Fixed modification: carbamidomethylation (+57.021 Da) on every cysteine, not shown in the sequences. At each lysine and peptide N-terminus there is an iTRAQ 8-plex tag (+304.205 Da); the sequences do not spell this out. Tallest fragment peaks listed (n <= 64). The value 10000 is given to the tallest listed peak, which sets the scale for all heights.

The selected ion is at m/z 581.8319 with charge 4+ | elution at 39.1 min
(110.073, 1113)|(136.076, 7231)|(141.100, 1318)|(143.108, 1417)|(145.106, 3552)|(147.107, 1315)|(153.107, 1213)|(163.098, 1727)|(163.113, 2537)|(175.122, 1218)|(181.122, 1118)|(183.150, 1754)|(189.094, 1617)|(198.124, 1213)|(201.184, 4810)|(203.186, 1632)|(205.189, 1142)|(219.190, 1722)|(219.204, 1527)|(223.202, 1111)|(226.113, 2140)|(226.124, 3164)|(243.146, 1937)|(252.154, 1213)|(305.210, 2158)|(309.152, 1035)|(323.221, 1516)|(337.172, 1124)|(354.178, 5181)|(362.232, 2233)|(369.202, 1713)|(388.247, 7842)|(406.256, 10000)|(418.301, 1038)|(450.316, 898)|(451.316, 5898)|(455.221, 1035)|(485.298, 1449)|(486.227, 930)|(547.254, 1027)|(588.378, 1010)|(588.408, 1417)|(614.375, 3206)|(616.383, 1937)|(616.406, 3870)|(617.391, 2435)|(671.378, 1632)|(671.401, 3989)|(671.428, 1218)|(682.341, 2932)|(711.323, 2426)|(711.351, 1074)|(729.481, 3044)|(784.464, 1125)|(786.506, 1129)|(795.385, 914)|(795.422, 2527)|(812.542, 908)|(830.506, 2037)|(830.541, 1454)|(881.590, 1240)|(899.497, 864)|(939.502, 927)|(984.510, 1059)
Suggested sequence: TPILTPQQLEDIGYK
Assignment confidence: 99%
PTMs: only the fixed ones | Elemental formula: C92[13C]14H174N24[15N]2O31 | Error: -11.3 ppm | Share of listed intensity explained: 37% | Bond coverage: 8 of 14 | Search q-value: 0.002 | Protein: Uncharacterized protein (Ahy_A04g017068, A0A445D9V5) | Protein's organism: Arachis hypogaea | Neutral mass: 2323.298 Da | Order not fixed by the main ion series: P2-I3, P6-E10, D11-I12
Fragment ions:
ion	m/z
imm. Y	136.076
tag ion	305.210
int(PQQ)	354.178
b1	406.256
y1	451.316
int(TPQQ)	455.221
b2-H2O	485.298
a3	588.408
y2	614.375
b3	616.406
y3	671.401
b4	729.481
b5	830.541
y5	899.497

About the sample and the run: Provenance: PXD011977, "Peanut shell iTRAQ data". The sample was obtained from Arachis hypogaea. Digestion protease: trypsin. Note that the instrument was TripleTOF 5600.